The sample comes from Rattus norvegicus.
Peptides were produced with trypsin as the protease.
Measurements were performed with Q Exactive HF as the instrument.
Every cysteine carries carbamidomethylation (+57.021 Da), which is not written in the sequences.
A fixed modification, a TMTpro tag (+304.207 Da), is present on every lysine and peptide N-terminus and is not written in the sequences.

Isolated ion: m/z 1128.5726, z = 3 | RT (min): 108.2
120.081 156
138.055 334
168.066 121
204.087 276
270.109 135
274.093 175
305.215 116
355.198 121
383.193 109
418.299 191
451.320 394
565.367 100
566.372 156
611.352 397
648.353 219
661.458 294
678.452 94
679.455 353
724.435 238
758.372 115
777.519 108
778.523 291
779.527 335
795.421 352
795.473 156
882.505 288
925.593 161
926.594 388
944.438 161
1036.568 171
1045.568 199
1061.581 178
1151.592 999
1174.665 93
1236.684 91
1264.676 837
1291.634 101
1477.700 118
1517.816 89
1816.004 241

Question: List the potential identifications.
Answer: DLDFLQDIPDGLFLDADMYSALCK 0.99

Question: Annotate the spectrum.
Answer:
F immonium	120.08
int(PDG)	270.11
tag ion	305.22
int(IPDG)	383.19
y1	451.32
y2	611.35
b3	648.35
y3	724.44
b4	795.42
y4	795.47
y5	882.51
b6	1036.57
y6	1045.57
b7	1151.59
a8	1236.68
b8	1264.68
y8	1291.63
y10	1477.70